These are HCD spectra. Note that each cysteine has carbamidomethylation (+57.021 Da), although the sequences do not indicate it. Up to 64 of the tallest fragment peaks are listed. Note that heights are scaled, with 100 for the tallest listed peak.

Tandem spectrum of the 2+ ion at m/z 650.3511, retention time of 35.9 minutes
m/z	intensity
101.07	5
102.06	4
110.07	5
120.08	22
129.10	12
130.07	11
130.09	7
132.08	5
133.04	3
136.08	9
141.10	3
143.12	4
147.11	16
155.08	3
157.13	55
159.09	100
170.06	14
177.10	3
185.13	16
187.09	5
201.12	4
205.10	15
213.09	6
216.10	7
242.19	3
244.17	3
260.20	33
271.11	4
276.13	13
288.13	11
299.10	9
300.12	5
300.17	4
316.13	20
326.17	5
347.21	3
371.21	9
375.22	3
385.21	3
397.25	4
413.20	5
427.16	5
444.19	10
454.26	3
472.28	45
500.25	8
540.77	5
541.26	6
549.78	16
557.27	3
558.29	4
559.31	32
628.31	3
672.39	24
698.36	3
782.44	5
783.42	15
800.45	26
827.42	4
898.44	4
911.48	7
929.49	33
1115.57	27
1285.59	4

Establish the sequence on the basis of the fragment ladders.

From precursor m/z 650.3511 and charge 2+, the neutral mass comes to 1298.688 Da.

y-ion ladder, read starting at the C-terminus, from H2O plus a proton (19.018):
y1 147.11: +128.09 = K
y2 260.20: +113.09 = L/I
y3 375.22: +115.02 = D
y4 472.28: +97.06 = P
y5 559.31: +87.03 = S
y6 672.39: +113.08 = L/I
y7 800.45: +128.06 = Q
y8 929.49: +129.04 = E
y9 1115.57: +186.08 = W
Taking the last y ion from MH+ leaves 184.12 = a gap consistent with A + L/I

b ions, from the N-terminus, starting at a proton (1.007):
b2 185.13: +184.12 = a gap consistent with A + L/I
b3 371.21: +186.08 = W
b4 500.25: +129.04 = E
b5 628.31: +128.06 = Q

That gives [gap 184.12]WEQLSPDLK; these steps do not settle the rest. Mass does not tell L from I, so L stands for either.

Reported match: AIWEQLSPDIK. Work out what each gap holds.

The gap of 184.12 is AI, calculated 184.121.
The peptide's calculated mass is 1298.687 Da.

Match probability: 99%
Annotated peaks: 147.11 y1 +K, 260.20 y2 +I, 375.22 y3 +D, 472.28 y4 +P, 559.31 y5 +S, 672.39 y6 +L, 800.45 y7 +Q, 929.49 y8 +E, 1115.57 y9 +W, 558.29 y9++, 185.13 b2 +AI, 371.21 b3 +W, 500.25 b4 +E, 628.31 b5 +Q, 129.10 y1-H2O, 130.09 y1-NH3, 242.19 y2-H2O, 454.26 y4-H2O, 782.44 y7-H2O, 783.42 y7-NH3, 911.48 y8-H2O, 549.78 y9-NH3++, 157.13 a2, 201.12 internal-LS, 213.09 internal-PD, 288.13 internal-WE-CO, 300.12 internal-SPD, 300.17 internal-IW, 316.13 internal-WE, 326.17 internal-PDI, 413.20 internal-LSPD, 444.19 internal-WEQ, 557.27 internal-IWEQ, 101.07 Q immonium, 102.06 E immonium, 159.09 W immonium